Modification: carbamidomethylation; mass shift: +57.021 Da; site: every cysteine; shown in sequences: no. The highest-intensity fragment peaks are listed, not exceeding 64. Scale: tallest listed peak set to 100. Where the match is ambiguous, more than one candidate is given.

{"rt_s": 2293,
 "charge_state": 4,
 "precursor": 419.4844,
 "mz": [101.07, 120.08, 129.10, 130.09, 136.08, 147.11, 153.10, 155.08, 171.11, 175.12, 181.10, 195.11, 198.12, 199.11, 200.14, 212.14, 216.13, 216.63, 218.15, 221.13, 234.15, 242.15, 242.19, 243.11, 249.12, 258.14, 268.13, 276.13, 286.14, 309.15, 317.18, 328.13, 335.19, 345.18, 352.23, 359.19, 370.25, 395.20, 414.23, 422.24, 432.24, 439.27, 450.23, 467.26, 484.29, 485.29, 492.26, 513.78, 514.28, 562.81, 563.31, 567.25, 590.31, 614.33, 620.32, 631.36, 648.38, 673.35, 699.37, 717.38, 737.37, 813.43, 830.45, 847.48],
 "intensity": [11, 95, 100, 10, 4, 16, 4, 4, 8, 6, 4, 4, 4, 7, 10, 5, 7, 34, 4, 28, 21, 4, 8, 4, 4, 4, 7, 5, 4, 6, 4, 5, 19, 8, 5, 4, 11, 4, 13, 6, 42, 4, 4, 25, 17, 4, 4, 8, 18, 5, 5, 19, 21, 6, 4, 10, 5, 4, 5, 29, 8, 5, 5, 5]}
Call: KLQNFQAKPSTPTSK [99%]
Modified residues: none; Molecular formula: C74H123N21O23; Monoisotopic mass: 1673.9101 Da; Precursor mass error: -0.9 ppm; Intensity explained: 78%; Bonds covered: 11 of 14; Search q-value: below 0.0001; From protein: Surfactant protein C (Sftpc, Q6P8P8); Position in protein: 140-154; Order not fixed by the main ion series: K1-L2, Q6-A7, S10-T11
Peaks accounted for:
immonium Q: 101.07
immonium F: 120.08
y1-H2O: 129.10
y1-NH3: 130.09
y1: 147.11
internal TP-CO: 171.11
internal TP-H2O: 181.10
internal TP: 199.11
internal AK: 200.14
y2-H2O: 216.13
y4²⁺: 216.63
y2: 234.15
internal LQ: 242.15
b2: 242.19
internal QN: 243.11
y5-H2O²⁺: 258.14
internal PST-H2O: 268.13
internal FQ: 276.13
internal PST: 286.14
y3-H2O: 317.18
y3: 335.19
b3-H2O: 352.23
y7²⁺: 359.19
b3: 370.25
y4-H2O: 414.23
y4: 432.24
b4-NH3: 467.26
b4: 484.29
y10-H2O²⁺: 513.78
y10-NH3²⁺: 514.28
b10-H2O²⁺: 562.81
b10-NH3²⁺: 563.31
b5-NH3: 614.33
y6: 620.32
b5: 631.36
y7-H2O: 699.37
y7: 717.38
b7-NH3: 813.43
b7: 830.45

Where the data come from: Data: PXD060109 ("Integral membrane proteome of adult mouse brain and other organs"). Species sampled: Mus musculus. Sample conditions: genotype: wild type; material: lung; extract: integral membrane fraction (carbonate-extracted); time: adult. enzyme=trypsin.